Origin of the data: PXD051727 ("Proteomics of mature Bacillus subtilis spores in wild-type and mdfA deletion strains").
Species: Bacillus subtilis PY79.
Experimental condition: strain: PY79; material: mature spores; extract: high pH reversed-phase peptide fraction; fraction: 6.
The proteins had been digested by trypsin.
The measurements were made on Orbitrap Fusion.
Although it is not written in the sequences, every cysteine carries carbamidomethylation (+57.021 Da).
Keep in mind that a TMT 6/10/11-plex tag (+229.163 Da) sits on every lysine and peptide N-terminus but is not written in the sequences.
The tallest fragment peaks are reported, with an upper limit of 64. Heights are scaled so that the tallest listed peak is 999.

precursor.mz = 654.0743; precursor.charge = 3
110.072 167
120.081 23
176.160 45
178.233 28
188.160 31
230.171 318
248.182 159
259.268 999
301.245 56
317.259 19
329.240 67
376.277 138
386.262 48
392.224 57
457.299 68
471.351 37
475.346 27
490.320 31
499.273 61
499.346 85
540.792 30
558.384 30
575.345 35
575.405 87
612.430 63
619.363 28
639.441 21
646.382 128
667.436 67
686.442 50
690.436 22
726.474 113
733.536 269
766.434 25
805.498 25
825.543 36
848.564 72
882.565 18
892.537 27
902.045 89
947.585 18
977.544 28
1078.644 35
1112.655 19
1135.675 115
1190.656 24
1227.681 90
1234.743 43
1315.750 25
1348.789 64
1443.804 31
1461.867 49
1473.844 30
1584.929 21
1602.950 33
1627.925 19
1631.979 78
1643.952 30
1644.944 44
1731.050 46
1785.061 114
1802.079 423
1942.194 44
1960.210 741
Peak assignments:
376.28,y1+ +K
733.54,y2+ +K
848.56,y3+ +D
1135.68,y6+ +GTE
1234.74,y7+ +V
1348.79,y8+ +N
1461.87,y9+ +L
1631.98,y11+ +GL
329.24,b1+ +V
386.26,b2+ +G
499.35,b3+ +L
612.43,b4+ +L
726.47,b5+ +N
825.54,b6+ +V
882.57,b7+ +G
1112.66,b9+ +TE
1227.68,b10+ +D
1584.93,b11+ +K
301.25,a1+
471.35,a3+
1960.21,parent+
230.17,tag ion
Proposed sequence: VGLLNVGTEDKK - firm
Formula: C79[13C]12H157N18[15N]3O25 | Backbone bonds with an ion: 10 of 11 | Protein: Phosphate acyltransferase (plsX, P71018) | Taxon: Bacillus subtilis | Residues whose order the peaks leave open: T8-E9